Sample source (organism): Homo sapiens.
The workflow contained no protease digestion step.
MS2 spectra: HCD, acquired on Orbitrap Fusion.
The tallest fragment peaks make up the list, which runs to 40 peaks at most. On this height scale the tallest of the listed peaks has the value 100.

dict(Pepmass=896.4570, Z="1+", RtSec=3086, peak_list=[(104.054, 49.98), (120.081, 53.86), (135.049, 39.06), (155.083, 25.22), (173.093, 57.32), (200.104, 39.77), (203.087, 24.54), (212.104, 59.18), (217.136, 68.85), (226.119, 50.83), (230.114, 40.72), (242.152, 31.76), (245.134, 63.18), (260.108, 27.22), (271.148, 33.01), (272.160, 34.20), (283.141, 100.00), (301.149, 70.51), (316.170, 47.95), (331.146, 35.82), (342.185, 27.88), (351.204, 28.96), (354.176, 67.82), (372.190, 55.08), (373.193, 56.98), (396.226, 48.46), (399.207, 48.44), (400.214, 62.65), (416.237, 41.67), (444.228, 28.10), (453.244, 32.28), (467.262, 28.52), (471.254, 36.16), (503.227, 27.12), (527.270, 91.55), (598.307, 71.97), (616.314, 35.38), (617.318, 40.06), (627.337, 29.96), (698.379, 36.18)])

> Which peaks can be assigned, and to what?
245.134 b2 +ML; 316.170 b3 +A; 373.193 b4 +G; 444.228 b5 +A; 616.314 b7 +TA; 527.270 b6-H2O; 598.307 b7-H2O; 217.136 a2; 416.237 a5; 200.104 int(AGA); 212.104 int(GAT-H2O); 230.114 int(GAT); 242.152 int(LAG); 272.160 int(TAV); 301.149 int(AGAT); 104.054 immonium M

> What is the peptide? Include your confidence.
1. MLAGATAVY, probability 0.98

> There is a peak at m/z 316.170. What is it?
Ion b3 is the peak at m/z 316.170: the first 3 residues (MLA), charge 1+.

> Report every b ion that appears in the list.
b2, b3, b4, b5 and b7.

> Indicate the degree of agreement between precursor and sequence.
Taking 896.4546 as the calculated m/z, the error equals +2.7 ppm.